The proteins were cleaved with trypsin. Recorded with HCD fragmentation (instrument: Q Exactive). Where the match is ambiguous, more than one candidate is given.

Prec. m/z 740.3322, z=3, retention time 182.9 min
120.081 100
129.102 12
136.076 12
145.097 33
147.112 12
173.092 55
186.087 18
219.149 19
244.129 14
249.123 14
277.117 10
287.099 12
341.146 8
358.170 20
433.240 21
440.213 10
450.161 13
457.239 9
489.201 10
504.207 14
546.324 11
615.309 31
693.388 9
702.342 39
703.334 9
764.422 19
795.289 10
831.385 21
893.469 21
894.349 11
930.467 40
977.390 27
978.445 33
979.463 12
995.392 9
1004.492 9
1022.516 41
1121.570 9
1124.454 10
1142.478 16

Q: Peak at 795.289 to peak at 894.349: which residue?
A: A difference of 99.060 is observed; it matches valine (V), residue mass 99.068.

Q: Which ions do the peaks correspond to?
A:
* 147.112 = y1+ +K
* 615.309 = y5+
* 702.342 = y6+ +S
* 831.385 = y7+ +E
* 978.445 = y8+ +F
* 795.289 = b7+
* 894.349 = b8+ +V
* 995.392 = b9+ +T
* 1142.478 = b10+ +F
* 129.102 = y1-H2O+
* 977.390 = b9-H2O+
* 489.201 = b9-H2O++
* 1124.454 = b10-H2O+
* 249.123 = internal TF
* 277.117 = internal FE
* 120.081 = immonium F

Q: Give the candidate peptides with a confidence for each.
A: SEDHPDNVTFVFESPNQEK [99%]
Further peaks fit a co-eluting peptide: TAANVEEAFINTAK (2+), giving b2+ 173.092, b3+ 244.129, b4+ 358.170, y4+ 433.240, b5+ 457.239, y5+ 546.324, y6+ 693.388, y8+ 893.469, y9+ 1022.516